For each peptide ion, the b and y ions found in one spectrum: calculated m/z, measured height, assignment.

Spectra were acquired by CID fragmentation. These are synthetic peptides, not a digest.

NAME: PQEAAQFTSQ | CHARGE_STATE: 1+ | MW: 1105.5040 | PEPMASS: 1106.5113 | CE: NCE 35
# MZ	I	ion
335.156	2	y3
355.161	18	b3
426.198	26	b4
482.225	8	y4
497.235	19	b5
610.283	20	y5
625.294	66	b6
681.320	16	y6
752.357	11	y7
772.362	100	b7
873.410	60	b8
881.400	18	y8
960.442	94	b9
1009.458	3	y9

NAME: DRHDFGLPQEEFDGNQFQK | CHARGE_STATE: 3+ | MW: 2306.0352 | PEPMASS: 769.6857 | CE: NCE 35
# MZ	I	ion
364.659	2	b6++
409.194	1	b3
421.201	5	b7++
422.240	4	y3
469.728	2	b8++
492.233	1	y8++
524.221	5	b4
533.757	8	b9++
550.298	3	y4
598.278	12	b10++
662.799	19	b11++
664.341	3	y5
671.290	5	b5
721.363	17	y6
728.311	7	b6
733.831	100	y12++
736.334	25	b12++
790.373	2	y13++
793.847	19	b13++
818.884	2	y14++
822.358	4	b14++
836.390	17	y7
841.395	73	b7
879.379	6	b15++
892.418	6	y15++
943.409	13	b16++
949.931	1	y16++
983.458	19	y8
1016.943	12	b17++
1018.461	5	y17++
1066.506	3	b9
1080.972	26	b18++
1112.501	9	y9
1195.549	1	b10
1241.543	7	y10
1324.592	1	b11
1466.655	3	y12

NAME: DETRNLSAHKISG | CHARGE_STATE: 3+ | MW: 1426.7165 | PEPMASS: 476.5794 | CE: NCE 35
# MZ	I	ion
163.071	11	y2
245.077	15	b2
271.158	39	y5++
276.155	5	y3
306.677	22	y6++
308.638	6	b5++
346.124	2	b3
350.193	26	y7++
365.180	20	b6++
404.250	27	y4
406.735	7	y8++
408.696	18	b7++
444.215	10	b8++
463.756	3	y9++
502.226	15	b4
512.744	12	b9++
541.309	60	y5
541.807	21	y10++
576.791	40	b10++
592.331	100	y11++
612.346	56	y6
616.269	40	b5
633.333	78	b11++
656.852	6	y12++
676.849	7	b12++
699.378	44	y7
729.353	22	b6
812.462	1	y8
816.385	12	b7
887.422	13	b8
1024.481	1	b9

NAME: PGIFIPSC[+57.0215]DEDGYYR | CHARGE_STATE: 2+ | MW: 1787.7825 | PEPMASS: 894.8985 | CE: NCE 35
# MZ	I	ion
268.166	3	b3
415.234	15	b4
501.246	2	y3
528.318	19	b5
558.267	6	y4
631.243	3	y10++
673.294	1	y5
802.337	3	y6
917.364	1	y7
987.460	2	b9
1164.426	2	y9
1231.530	4	b11
1261.479	100	y10
1374.563	8	y11
1521.631	4	y12

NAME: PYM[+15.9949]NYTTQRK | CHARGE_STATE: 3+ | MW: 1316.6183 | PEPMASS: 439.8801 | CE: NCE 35
# MZ	I	ion
261.123	13	b2
266.664	6	y4++
303.214	3	y2
317.188	10	y5++
398.719	6	y6++
408.159	10	b3
431.272	26	y3
455.741	6	y7++
522.202	26	b4
529.258	100	y8++
532.320	61	y4
586.264	6	b9++
610.790	84	y9++
633.368	26	y5
685.265	13	b5

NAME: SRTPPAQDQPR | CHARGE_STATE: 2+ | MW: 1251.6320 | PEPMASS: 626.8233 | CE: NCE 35
# MZ	I	ion
244.140	10	b2
270.150	1	b5++
272.172	3	y2
322.162	2	y5++
345.188	3	b3
369.698	2	b7++
400.230	57	y3
406.206	5	y7++
454.733	13	y8++
491.241	3	b9++
505.257	4	y9++
515.257	5	y4
539.294	1	b5
583.307	3	y10++
610.331	3	b6
714.353	7	y6
738.389	10	b7
811.406	5	y7
853.416	100	b8
908.458	24	y8
981.475	10	b9
1009.506	14	y9
1078.528	4	b10

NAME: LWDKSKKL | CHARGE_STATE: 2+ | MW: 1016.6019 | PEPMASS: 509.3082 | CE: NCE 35
# MZ	I	ion
260.197	17	y2
272.150	25	b4++
300.171	31	b2
302.213	4	y5++
359.727	2	y6++
379.713	1	b6++
388.292	3	y3
415.198	16	b3
443.761	100	b7++
452.766	93	y7++
475.324	12	y4
543.293	7	b4
603.419	23	y5
630.325	7	b5
718.446	76	y6
758.420	25	b6
886.515	4	b7
904.525	10	y7

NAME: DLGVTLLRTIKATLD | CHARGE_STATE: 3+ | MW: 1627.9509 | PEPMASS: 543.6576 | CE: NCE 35
# MZ	I	ion
229.118	13	b2
286.140	6	b3
385.208	10	b4
434.766	7	b8++
459.274	2	y8++
485.290	3	b9++
486.256	4	b5
515.816	6	y9++
572.358	6	y10++
599.340	2	b6
622.882	42	y11++
641.398	1	b12++
660.393	1	y6
672.417	8	y12++
691.922	7	b13++
700.927	100	y13++
748.464	19	b14++
761.440	6	y7
1082.657	2	b10

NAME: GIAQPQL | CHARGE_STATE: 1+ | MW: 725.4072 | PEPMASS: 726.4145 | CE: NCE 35
# MZ	I	ion
242.150	4	b3
260.160	2	y2
357.213	100	y3
370.208	2	b4
467.261	5	b5
485.272	6	y4
556.309	5	y5
595.320	13	b6

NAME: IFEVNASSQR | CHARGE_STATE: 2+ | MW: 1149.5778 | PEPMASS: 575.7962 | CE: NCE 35
# MZ	I	ion
175.119	2	y1
261.160	36	b2
303.178	5	y2
390.202	58	b3
445.720	6	y8++
477.242	54	y4
489.271	27	b4
519.254	19	y9++
548.279	31	y5
603.314	9	b5
662.322	87	y6
674.351	18	b6
761.383	67	b7
848.415	2	b8
890.433	100	y8
976.473	4	b9
1037.501	7	y9

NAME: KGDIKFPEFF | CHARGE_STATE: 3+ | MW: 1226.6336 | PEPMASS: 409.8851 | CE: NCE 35
# MZ	I	ion
166.086	52	y1
271.668	12	b5++
301.151	4	b3
313.155	22	y2
345.203	4	b6++
393.729	4	b7++
414.235	8	b4
458.250	82	b8++
464.252	6	y7++
531.785	100	b9++
539.250	2	y4
686.318	10	y5

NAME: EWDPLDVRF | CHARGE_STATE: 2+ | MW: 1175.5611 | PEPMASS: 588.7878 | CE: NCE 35
# MZ	I	ion
166.086	1	y1
316.129	6	b2
322.187	70	y2
373.713	100	y6++
421.256	97	y3
431.156	33	b3
506.248	11	b8++
524.267	2	y8++
536.283	66	y4
641.293	1	b5
649.367	10	y5
746.420	87	y6
756.320	8	b6
855.388	5	b7
861.446	34	y7
1011.489	4	b8